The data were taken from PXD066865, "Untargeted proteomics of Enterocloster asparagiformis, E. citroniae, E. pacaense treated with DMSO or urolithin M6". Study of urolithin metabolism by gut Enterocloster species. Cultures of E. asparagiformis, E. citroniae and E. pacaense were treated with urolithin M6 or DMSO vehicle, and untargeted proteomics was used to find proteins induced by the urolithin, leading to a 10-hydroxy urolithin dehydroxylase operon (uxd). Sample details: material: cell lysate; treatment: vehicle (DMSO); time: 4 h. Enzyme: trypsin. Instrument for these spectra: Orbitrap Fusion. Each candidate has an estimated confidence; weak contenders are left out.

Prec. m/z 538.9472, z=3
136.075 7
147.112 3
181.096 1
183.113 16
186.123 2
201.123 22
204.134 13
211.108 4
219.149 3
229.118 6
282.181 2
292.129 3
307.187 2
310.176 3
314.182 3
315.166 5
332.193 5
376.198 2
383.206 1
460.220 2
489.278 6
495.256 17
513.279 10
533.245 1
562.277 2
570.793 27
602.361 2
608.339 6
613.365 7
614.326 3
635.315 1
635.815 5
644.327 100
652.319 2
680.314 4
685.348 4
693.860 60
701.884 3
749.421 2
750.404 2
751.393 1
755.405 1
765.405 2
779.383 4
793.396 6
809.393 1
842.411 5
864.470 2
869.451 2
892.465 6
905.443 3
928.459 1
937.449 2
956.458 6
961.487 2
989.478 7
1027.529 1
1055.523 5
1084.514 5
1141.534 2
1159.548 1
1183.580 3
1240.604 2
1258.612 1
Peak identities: 147.112 = y1 +K, 204.134 = y2 +G, 332.193 = y3 +Q, 495.256 = y4 +Y, 608.339 = y5 +I, 755.405 = y6 +F, 869.451 = y8 +GG, 513.279 = y9²⁺ +R, 570.793 = y10²⁺ +D, 644.327 = y11²⁺ +F, 693.860 = y12²⁺ +V, 229.118 = b2 +EV, 186.123 = y2-H2O, 314.182 = y3-H2O, 315.166 = y3-NH3, 562.277 = y10-NH3²⁺, 635.315 = y11-H2O²⁺, 635.815 = y11-NH3²⁺, 685.348 = y12-NH3²⁺, 211.108 = b2-H2O, 310.176 = b3-H2O, 842.411 = b8-H2O, 989.478 = b9-H2O, 201.123 = a2, 292.129 = internal YQ, 136.075 = Y immonium
Proposed sequence: EVVFDRGGFIYQGK, 99%
PTMs: none; Calculated mass: 1613.8202 Da; Explained intensity: 73%; Bonds covered: 11 of 13; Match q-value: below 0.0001; Observed mass: 1613.820 Da